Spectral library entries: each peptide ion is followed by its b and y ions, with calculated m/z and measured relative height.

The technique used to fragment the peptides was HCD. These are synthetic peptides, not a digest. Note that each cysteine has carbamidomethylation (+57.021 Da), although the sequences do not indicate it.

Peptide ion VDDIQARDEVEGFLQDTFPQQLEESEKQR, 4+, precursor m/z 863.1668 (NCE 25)
175.119=0.020 y1
215.103=0.050 b2
330.130=0.090 b3
431.272=0.010 y3
443.214=0.030 b4
509.762=0.010 y8(2+)
521.744=0.080 b9(2+)
571.272=0.090 b5
621.634=0.060 y15(3+)
635.799=0.080 b11(2+)
637.820=0.010 y10(2+)
642.309=0.010 b6
647.347=0.030 y5
659.329=0.110 y16(3+)
664.310=0.220 b12(2+)
686.347=0.520 y11(2+)
708.352=0.050 y17(3+)
727.359=0.040 y18(3+)
737.844=0.260 b13(2+)
759.881=0.240 y12(2+)
770.373=0.040 y19(3+)
776.390=0.020 y6
794.386=0.120 b14(2+)
798.410=0.030 b7
803.396=0.020 y20(3+)
810.405=0.350 y13(2+)
858.415=0.070 b15(2+)
867.918=0.800 y14(2+)
905.432=0.030 y7
913.437=0.020 b8
915.929=0.050 b16(2+)
931.948=1.000 y15(2+)
936.786=0.020 y23(3+)
960.465=0.050 y24(3+)
966.453=0.020 b17(2+)
988.490=0.450 y16(2+)
1003.151=0.090 y25(3+)
1018.516=0.030 y8
1039.987=0.010 b18(2+)
1040.846=0.030 y26(3+)
1042.480=0.130 b9
1062.024=0.100 y17(2+)
1079.188=0.100 y27(3+)
1090.535=0.210 y18(2+)
1117.531=0.070 y28(3+)
1141.548=0.150 b10
1146.575=0.050 y9
1155.056=0.120 y19(2+)
1204.590=0.010 y20(2+)
1270.591=0.100 b11
1327.612=0.150 b12
1371.686=0.090 y11
1474.681=0.150 b13
1518.755=0.010 y12
1587.765=0.070 b14

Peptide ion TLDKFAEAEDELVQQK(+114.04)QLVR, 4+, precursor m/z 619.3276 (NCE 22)
175.119=0.070 y1
215.139=0.270 b2
338.687=0.030 b6(2+)
379.238=0.070 y5(2+)
387.271=0.060 y3
403.208=0.040 b7(2+)
438.727=0.100 b8(2+)
443.267=0.070 y6(2+)
503.248=0.080 b9(2+)
507.296=0.120 y7(2+)
515.330=0.060 y4
556.830=0.290 y8(2+)
600.315=0.090 y14(3+)
605.329=0.110 b5
613.372=0.230 y9(2+)
625.283=0.100 b11(2+)
676.366=0.090 b6
677.894=0.140 y10(2+)
681.825=0.080 b12(2+)
731.359=0.050 b13(2+)
735.407=0.400 y11(2+)
754.057=1.000 y18(3+)
791.752=0.050 y19(3+)
799.928=0.240 y12(2+)
805.409=0.200 b7
835.447=0.130 y13(2+)
876.446=0.100 b8
899.968=0.050 y14(2+)

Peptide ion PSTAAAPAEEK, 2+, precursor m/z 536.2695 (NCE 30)
147.113=0.280 y1
185.092=0.540 b2
276.155=0.170 y2
286.140=0.280 b3
357.177=0.260 b4
428.214=0.150 b5
444.227=0.160 y9(2+)
499.251=0.160 b6
573.288=1.000 y5
644.325=0.490 y6
715.362=0.860 y7
786.399=0.610 y8
887.447=0.960 y9
925.426=0.080 b10
974.479=0.700 y10

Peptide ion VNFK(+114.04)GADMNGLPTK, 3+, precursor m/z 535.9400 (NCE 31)
147.113=0.170 y1
173.110=0.010 y3(2+)
214.119=0.380 b2
248.160=0.090 y2
302.166=0.010 b4(2+)
345.213=1.000 y3
361.187=0.060 b3
380.705=0.020 y7(2+)
423.709=0.020 b7(2+)
458.297=0.080 y4
515.319=0.340 y5
603.325=0.060 b4
623.316=0.150 y11(2+)
629.362=0.380 y6
660.346=0.020 b5
679.830=0.020 b12(2+)
696.851=0.230 y12(2+)
731.383=0.030 b6
753.872=0.070 y13(2+)
760.402=0.120 y7
846.410=0.130 b7
875.429=0.120 y8
946.466=0.040 y9
977.451=0.020 b8
1003.488=0.300 y10
1148.515=0.010 b10
1245.626=0.030 y11

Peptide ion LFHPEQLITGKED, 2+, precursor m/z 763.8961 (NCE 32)
391.182=0.210 y3
398.219=1.000 b3
448.204=0.140 y4
549.251=0.200 y5
565.290=0.090 y10(2+)
624.314=0.080 b5
633.820=0.180 y11(2+)
662.336=0.070 y6
697.377=0.120 b12(2+)
752.373=0.160 b6
865.457=0.300 b7
978.541=0.270 b8
1079.588=0.120 b9
1129.573=0.610 y10
1136.610=0.110 b10
1266.632=0.080 y11

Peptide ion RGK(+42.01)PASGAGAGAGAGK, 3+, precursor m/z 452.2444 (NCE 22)
192.621=0.050 b3(2+)
204.134=0.040 y2
241.148=0.130 b4(2+)
266.148=0.050 y7(2+)
275.171=0.010 y3
276.666=0.290 b5(2+)
294.659=0.140 y8(2+)
320.182=0.220 b6(2+)
330.177=0.100 y9(2+)
332.193=0.090 y4
348.693=0.180 b7(2+)
358.688=0.080 y10(2+)
384.212=0.290 b8(2+)
402.204=0.070 y11(2+)
403.230=0.070 y5
412.722=0.340 b9(2+)
448.241=0.170 b10(2+)
460.251=0.670 y6
476.752=0.060 b11(2+)
486.249=0.060 y13(2+)
512.270=0.030 b12(2+)
531.289=0.220 y7
540.781=0.030 b13(2+)
552.325=0.240 b5
576.299=0.020 b14(2+)
588.310=1.000 y8
639.357=0.190 b6
659.347=0.160 y9
696.379=0.470 b7
716.369=0.330 y10
767.416=0.140 b8
803.401=0.230 y11
824.437=0.150 b9